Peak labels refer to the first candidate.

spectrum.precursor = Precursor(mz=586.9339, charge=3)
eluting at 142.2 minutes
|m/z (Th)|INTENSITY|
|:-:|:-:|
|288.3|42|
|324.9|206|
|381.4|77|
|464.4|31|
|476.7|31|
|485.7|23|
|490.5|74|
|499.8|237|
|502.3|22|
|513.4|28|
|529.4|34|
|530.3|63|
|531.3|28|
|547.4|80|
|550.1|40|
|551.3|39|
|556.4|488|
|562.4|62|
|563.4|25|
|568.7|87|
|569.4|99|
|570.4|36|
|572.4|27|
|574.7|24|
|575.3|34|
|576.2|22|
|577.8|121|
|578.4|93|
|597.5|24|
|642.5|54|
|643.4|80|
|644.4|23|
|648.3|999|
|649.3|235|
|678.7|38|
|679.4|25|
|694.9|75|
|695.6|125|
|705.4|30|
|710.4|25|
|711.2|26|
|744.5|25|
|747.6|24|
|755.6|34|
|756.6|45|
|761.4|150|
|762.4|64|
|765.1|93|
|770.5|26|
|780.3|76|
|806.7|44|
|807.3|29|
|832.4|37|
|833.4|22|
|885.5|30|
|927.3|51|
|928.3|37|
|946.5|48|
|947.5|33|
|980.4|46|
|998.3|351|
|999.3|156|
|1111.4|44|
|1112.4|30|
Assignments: 648.3 -> y5, 324.9 -> y5^2+, 761.4 -> y6, 832.4 -> y7, 765.1 -> y13^2+, 550.1 -> b5, 780.3 -> b7, 927.3 -> b8, 998.3 -> b9, 499.8 -> b9^2+, 1111.4 -> b10, 556.4 -> b10^2+, 980.4 -> b9-H2O, 649.3 -> y5 13C, 762.4 -> y6 13C, 833.4 -> y7 13C, 928.3 -> b8 13C, 999.3 -> b9 13C, 1112.4 -> b10 13C
Candidate peptides:
* DDGDFTEFALPEQFK | confident
PTMs: none; Elemental formula: C80H111N17O28; Calculated monoisotopic mass: 1757.7784 Da; Share of listed intensity explained: 62%; Bonds covered: 6 of 14; Residues the ladder does not order: G3-F5, T6-E7, P11-K15

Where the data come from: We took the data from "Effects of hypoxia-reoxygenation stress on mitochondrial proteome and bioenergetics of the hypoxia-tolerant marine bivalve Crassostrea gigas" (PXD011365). Species: Magallana gigas. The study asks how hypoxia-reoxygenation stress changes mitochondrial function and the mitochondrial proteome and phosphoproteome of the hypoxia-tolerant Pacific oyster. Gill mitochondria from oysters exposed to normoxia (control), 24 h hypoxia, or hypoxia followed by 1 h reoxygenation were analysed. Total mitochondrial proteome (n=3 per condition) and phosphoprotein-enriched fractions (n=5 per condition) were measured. The sample: material: gill mitochondria; extract: phosphoprotein-enriched mitochondrial proteins. The digestion used trypsin. Fragmentation mode: CID. MS2 resolution: low (0.5 m/z tolerance).